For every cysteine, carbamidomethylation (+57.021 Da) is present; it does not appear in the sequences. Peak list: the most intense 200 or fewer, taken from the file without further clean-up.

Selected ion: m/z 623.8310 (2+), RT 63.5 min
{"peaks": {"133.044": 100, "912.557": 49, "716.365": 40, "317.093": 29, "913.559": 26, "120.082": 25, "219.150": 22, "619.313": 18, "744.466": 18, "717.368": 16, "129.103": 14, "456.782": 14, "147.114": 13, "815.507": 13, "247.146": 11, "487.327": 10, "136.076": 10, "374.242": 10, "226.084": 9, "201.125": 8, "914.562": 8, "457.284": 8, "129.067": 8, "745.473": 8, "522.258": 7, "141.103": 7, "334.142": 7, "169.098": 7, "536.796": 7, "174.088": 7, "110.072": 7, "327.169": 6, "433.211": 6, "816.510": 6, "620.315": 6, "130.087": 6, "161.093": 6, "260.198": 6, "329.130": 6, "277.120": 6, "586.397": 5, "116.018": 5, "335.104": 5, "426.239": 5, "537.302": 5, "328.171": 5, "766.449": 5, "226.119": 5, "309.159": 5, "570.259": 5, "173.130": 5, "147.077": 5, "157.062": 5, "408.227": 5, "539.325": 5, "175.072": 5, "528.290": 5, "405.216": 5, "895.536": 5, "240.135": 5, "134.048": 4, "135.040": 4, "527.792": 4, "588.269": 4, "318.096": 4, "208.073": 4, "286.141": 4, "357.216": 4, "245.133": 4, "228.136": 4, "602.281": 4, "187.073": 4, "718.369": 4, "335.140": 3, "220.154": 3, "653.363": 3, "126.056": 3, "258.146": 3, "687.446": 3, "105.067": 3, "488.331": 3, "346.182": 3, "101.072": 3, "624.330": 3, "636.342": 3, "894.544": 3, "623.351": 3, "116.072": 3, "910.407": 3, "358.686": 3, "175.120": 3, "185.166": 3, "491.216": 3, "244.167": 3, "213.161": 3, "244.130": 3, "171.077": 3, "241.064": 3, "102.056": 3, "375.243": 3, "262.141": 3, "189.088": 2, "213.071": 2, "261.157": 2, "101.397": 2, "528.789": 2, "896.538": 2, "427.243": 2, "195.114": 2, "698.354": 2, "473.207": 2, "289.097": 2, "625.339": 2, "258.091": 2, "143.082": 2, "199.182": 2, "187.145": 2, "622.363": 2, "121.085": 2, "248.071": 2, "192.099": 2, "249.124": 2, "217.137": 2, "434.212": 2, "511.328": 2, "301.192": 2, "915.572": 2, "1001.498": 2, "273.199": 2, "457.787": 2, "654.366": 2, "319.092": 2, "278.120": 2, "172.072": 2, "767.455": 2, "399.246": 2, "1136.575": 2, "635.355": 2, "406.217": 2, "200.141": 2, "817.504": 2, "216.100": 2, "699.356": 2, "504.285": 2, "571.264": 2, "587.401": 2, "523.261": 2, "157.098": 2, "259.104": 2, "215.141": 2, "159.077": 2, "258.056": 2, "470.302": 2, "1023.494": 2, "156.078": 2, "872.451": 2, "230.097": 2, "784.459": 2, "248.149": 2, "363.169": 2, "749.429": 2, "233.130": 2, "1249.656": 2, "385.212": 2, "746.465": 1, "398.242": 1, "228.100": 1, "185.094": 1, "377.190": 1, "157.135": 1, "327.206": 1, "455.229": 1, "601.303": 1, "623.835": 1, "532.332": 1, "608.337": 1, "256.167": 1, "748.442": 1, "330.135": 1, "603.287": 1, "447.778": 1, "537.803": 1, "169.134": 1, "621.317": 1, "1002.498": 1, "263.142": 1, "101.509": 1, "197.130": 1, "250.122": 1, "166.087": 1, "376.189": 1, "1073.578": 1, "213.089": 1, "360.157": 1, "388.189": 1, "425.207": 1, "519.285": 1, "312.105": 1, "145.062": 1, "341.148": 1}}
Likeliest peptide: SSCPAGTVLNLK (very strong)
Elemental formula: C52H91N15O18S | Calculated monoisotopic mass: 1245.6387 Da | Precursor mass error: +7.0 ppm | Cleavages seen: 10 of 11 | Protein match: Large ribosomal subunit protein mL54 (MRPL37, Q59VH8) | Position in protein: 46-57 | Organism: Candida albicans | Measured neutral mass: 1245.647 Da | Order taken from the database: none
Marked peaks: 147.11 -> y1 | 260.20 -> y2 | 374.24 -> y3 | 487.33 -> y4 | 586.40 -> y5 | 687.45 -> y6 | 744.47 -> y7 | 815.51 -> y8 | 912.56 -> y9 | 456.78 -> y9^2+ | 536.80 -> y10^2+ | 175.07 -> b2 | 335.10 -> b3 | 129.10 -> y1-H2O | 130.09 -> y1-NH3 | 357.22 -> y3-NH3 | 470.30 -> y4-NH3 | 399.25 -> y8-H2O^2+ | 894.54 -> y9-H2O | 895.54 -> y9-NH3 | 447.78 -> y9-H2O^2+ | 527.79 -> y10-H2O^2+ | 528.29 -> y10-NH3^2+ | 157.06 -> b2-H2O | 317.09 -> b3-H2O | 147.08 -> a2 | 226.12 -> internal PAG | 240.14 -> internal GTV-H2O | 258.15 -> internal GTV | 327.17 -> internal PAGT | 327.21 -> internal VLN | 329.13 -> internal CPA | 426.24 -> internal PAGTV | 539.33 -> internal PAGTVL | 133.04 -> C(cam) immonium | 134.05 -> C(cam) immonium isotope | 318.10 -> b3-H2O isotope | 330.14 -> internal CPA isotope | 375.24 -> y3 isotope | 427.24 -> internal PAGTV isotope | 457.28 -> y9^2+ isotope | 457.79 -> y9^2+ 2nd isotope | 488.33 -> y4 isotope | 528.79 -> y10-NH3^2+ isotope | 537.30 -> y10^2+ isotope | 537.80 -> y10^2+ 2nd isotope | 587.40 -> y5 isotope | 745.47 -> y7 isotope | 816.51 -> y8 isotope | 896.54 -> y9-NH3 isotope | 913.56 -> y9 isotope | 914.56 -> y9 2nd isotope | 915.57 -> y9 3rd isotope
Likely co-fragmented peptide: TSGNYVIIIGHNPDENK/3 at m/z 624.32, with 189.09 -> b2 | 261.16 -> y2 | 602.28 -> y5 | 910.41 -> y8 | 1023.49 -> y9 | 1136.58 -> y10 | 1249.66 -> y11

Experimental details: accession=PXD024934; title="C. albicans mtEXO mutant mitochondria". Derived from Candida albicans. The sample: material: isolated mitochondria; extract: FASP trypsin digest. The digest was prepared with trypsin. The mass spectrometer used was LTQ Orbitrap Elite, with HCD as the fragmentation method.